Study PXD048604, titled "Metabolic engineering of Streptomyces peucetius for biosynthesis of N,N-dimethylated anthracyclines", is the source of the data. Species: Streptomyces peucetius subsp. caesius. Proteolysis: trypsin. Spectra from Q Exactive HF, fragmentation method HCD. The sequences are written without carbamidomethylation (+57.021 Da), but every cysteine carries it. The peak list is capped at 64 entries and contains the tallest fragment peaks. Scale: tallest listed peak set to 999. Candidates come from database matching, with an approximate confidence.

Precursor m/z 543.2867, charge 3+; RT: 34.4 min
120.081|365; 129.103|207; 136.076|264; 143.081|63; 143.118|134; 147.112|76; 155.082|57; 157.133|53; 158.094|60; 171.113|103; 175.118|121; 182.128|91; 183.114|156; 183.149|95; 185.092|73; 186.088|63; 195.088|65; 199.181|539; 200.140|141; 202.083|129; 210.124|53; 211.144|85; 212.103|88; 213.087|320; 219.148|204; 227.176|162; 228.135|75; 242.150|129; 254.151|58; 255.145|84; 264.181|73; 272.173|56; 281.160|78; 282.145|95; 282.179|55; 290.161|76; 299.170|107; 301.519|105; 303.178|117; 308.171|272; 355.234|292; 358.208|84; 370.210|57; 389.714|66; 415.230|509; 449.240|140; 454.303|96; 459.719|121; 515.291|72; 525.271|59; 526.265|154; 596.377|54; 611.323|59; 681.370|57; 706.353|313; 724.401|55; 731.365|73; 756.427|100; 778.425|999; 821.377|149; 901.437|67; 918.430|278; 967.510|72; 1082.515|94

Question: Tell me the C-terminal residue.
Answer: Lysine (K)

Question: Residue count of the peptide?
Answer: The peptide has 15 residues.

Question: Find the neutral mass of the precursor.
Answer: 1626.838 Da, which is the difference m/z − 1.00728 multiplied by 3.

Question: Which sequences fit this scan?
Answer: LIQVAANPDYQGPNK
Match probability: 0.99

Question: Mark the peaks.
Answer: 129.103 = y1-H2O, 136.076 = Y immonium, 147.112 = y1, 199.181 = a2, 227.176 = b2, 242.150 = internal VAA, 299.170 = internal QVA, 355.234 = b3, 358.208 = y3, 370.210 = internal QVAA, 415.230 = y4, 454.303 = b4, 459.719 = y8++, 526.265 = y5-NH3, 596.377 = b6, 706.353 = y6, 821.377 = y7, 918.430 = y8

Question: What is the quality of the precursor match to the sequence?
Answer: Compared with the calculated m/z (543.2861), the error amounts to +1.0 ppm.